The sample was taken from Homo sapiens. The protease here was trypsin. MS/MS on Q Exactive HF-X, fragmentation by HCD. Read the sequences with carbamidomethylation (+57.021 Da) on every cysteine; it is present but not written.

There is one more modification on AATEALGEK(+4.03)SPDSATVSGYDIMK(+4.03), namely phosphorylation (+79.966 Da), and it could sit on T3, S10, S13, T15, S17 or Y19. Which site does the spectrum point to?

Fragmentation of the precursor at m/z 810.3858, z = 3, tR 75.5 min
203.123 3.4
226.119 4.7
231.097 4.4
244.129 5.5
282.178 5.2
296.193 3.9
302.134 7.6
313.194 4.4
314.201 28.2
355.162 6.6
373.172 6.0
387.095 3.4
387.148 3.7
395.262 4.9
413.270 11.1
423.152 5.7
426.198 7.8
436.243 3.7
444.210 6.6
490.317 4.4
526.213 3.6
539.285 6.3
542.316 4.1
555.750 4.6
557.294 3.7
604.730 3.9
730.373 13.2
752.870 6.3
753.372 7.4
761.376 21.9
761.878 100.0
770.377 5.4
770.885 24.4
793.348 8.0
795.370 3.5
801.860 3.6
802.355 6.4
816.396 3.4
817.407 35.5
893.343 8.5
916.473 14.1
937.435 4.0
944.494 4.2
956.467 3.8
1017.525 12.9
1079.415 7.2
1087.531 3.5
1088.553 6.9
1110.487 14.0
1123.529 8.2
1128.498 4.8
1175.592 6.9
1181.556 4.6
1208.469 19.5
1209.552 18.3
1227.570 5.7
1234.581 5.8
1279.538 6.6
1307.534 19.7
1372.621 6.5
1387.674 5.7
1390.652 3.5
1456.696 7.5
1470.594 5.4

AATEALGEK(+4.03)S(+79.97)PDSATVSGYDIMK(+4.03), modified at S10. The observation of y11 at 1175.592 and y13 at 1387.674 is consistent with S10 and inconsistent with S13. Agreement with y9 at 1017.525, y10 at 1088.553 and y11 at 1175.592 is found for S10 but not for T15. Localization to S10 is in line with b3 at 244.129, b4 at 373.172 and b5 at 444.210; localization to T3 is not.

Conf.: 99%
Identified fragments:
| m/z | ion |
|---|---|
| 282.18 | y2 |
| 395.26 | y3 |
| 730.37 | y6 |
| 817.41 | y7 |
| 916.47 | y8 |
| 1017.53 | y9 |
| 1088.55 | y10 |
| 1175.59 | y11 |
| 1387.67 | y13 |
| 244.13 | b3 |
| 373.17 | b4 |
| 444.21 | b5 |
| 557.29 | b6 |
| 1456.70 | y14-H3PO4 |
| 226.12 | b3-H2O |
| 355.16 | b4-H2O |
| 426.20 | b5-H2O |
| 539.29 | b6-H2O |
| 944.49 | b10-H3PO4 |
| 302.13 | ATE internal |
| 423.15 | SGYD internal |